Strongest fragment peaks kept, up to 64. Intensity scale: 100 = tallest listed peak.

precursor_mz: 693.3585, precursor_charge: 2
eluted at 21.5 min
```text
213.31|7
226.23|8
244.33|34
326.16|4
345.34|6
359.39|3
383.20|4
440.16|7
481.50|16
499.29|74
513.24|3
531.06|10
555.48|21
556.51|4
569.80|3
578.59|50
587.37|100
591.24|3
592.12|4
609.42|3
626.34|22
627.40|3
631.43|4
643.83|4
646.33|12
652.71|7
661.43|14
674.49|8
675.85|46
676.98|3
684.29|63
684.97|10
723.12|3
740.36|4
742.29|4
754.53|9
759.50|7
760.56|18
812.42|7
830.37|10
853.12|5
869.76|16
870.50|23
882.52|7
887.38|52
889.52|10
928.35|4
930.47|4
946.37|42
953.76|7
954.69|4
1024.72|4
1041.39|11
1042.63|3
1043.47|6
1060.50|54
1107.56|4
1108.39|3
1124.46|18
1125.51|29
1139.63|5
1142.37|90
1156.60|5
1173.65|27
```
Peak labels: 244.33 (y2+ +PK), 345.34 (y3+ +T), 499.29 (y5+ +PG), 646.33 (y6+ +M(ox)), 760.56 (y7+ +N), 889.52 (y8+ +E), 946.37 (y9+ +G), 1060.50 (y10+ +N), 531.06 (y10++), 1173.65 (y11+ +I), 587.37 (y11++), 643.83 (y12++ +I), 213.31 (b2+ +VI), 326.16 (b3+ +I), 440.16 (b4+ +N), 626.34 (b6+ +GE), 740.36 (b7+ +N), 887.38 (b8+ +M(ox)), 1041.39 (b10+ +PG), 1142.37 (b11+ +T), 226.23 (y2-H2O+), 742.29 (y7-H2O+), 928.35 (y9-H2O+), 1043.47 (y10-NH3+), 1156.60 (y11-NH3+), 609.42 (b6-NH3+), 870.50 (b8-NH3+), 1124.46 (b11-H2O+), 1125.51 (b11-NH3+), 684.29 (precursor-H2O++), 627.40 (b6+ isotope)
Top hit: VIINGENM(ox)PGTPK
Reliability: 99%
PTMs: oxidation on M8; Cleavages seen: 10 of 12; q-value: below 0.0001; Observed mass: 1384.702 Da; Order not fixed by the main ion series: P9-G10, P12-K13

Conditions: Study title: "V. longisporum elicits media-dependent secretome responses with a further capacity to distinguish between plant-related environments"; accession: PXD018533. Sample species: Verticillium longisporum. Sample conditions: strain: Vl43; material: culture supernatant (exoproteome); medium: simulated xylem medium; time: 4 days in test medium after 4 days pre-culture. The proteins were cleaved with trypsin. Spectra from LTQ Orbitrap Velos, fragmentation method CID. Fragment m/z values are accurate only to about 0.5.